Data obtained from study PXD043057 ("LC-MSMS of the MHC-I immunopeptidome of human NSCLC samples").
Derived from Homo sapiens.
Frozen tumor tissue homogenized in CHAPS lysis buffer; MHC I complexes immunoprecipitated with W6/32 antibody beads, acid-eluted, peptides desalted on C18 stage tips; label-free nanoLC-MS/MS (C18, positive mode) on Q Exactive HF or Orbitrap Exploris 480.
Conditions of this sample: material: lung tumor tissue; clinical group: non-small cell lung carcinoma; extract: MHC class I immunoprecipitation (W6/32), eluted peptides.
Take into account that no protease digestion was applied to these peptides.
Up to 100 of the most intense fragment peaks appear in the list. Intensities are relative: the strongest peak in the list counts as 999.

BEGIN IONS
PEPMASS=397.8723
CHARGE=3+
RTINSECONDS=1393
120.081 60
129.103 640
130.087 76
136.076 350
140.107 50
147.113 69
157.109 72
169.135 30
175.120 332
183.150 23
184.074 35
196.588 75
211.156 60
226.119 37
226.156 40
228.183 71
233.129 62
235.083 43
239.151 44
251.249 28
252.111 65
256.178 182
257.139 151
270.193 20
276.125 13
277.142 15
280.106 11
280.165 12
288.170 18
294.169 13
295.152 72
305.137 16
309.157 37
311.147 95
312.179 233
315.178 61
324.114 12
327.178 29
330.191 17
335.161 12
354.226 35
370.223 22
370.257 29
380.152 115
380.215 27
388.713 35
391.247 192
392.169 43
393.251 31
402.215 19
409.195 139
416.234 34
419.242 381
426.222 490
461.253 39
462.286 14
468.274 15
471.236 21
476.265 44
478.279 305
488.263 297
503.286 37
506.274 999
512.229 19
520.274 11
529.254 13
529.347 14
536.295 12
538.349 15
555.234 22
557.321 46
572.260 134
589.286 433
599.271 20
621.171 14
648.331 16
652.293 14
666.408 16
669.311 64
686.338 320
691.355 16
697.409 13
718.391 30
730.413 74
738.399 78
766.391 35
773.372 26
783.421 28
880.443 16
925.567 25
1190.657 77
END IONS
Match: RVYSPYNHR
Conf.: confident
Other possibilities: none close
Modified residues: none
Monoisotopic mass: 1190.5945 Da
Matched intensity: 65%
Backbone bonds with an ion: 7 of 8
From protein: E3 ubiquitin-protein ligase Topors (TOPORS, Q9NS56)
Taxon: Homo sapiens
Precursor neutral mass: 1190.595 Da
Order not shown by the fragments: R1-V2
Explained peaks:
y1 +R	175.12
y2 +H	312.18
y3 +N	426.22
y4 +Y	589.29
y5 +P	686.34
y6 +S	773.37
b2 +RV	256.18
b3 +Y	419.24
b4 +S	506.27
b6 +PY	766.39
y1-H2O	157.11
y2-H2O	294.17
y2-NH3	295.15
y3-NH3	409.20
y4-NH3	572.26
y5-NH3	669.31
y5-NH3++	335.16
b2-NH3	239.15
b3-NH3	402.22
b4-H2O	488.26
a2	228.18
a3	391.25
a4	478.28
a6	738.40
internal NH	252.11
internal PYNH	512.23
imm(Y)	136.08